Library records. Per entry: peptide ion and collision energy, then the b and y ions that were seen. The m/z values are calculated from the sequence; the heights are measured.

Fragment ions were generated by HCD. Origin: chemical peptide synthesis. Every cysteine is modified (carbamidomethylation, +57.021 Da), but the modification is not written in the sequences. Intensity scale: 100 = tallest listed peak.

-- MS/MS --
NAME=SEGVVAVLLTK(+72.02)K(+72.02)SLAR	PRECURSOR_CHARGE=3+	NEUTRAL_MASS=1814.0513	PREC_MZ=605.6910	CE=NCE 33
m/z (Th)	INTENSITY	assignment
175.1190	20	y1
217.0819	34	b2
246.1561	20	y2
274.1034	34	b3
323.6978	4	y5++
359.2401	13	y3
373.1718	12	b4
423.7558	11	y6++
446.2722	56	y4
472.2402	4	b5
474.2797	13	y7++
530.8217	3	y8++
543.2773	20	b6
587.3637	2	y9++
642.3457	15	b7
646.3882	70	y5
755.4298	9	b8
846.5043	51	y6
868.5139	2	b9
947.5520	100	y7
1060.6361	46	y8
1173.7201	24	y9
1272.7886	7	y10
1343.8257	6	y11

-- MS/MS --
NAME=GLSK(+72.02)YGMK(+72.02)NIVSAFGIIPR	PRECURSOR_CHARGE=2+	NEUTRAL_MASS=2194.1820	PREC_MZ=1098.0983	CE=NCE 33
m/z (Th)	INTENSITY	assignment
171.1128	48	b2
175.1190	98	y1
272.1717	90	y2
385.2558	62	y3
555.3613	48	y5
860.4988	100	y8
959.5673	78	y9
1186.6942	76	y11
1574.8723	82	y14

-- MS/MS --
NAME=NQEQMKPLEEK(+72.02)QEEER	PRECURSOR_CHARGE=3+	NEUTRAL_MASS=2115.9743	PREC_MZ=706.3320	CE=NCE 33
m/z (Th)	INTENSITY	assignment
175.1190	54	y1
243.1088	33	b2
304.1616	20	y2
372.1514	10	b3
428.7027	2	b7++
433.2041	16	y3
445.7143	6	y6++
500.2100	5	b4
562.2467	31	y4
631.2504	5	b5
679.8253	25	y10++
690.3053	95	y5
743.8728	16	y11++
809.3931	7	y12++
856.3982	8	b7
873.4224	7	y13++
890.4214	29	y6
937.9437	27	y14++
1019.4640	31	y7
1148.5066	25	y8
1227.5674	3	b10
1261.5907	9	y9
1358.6434	100	y10
1486.7384	5	y11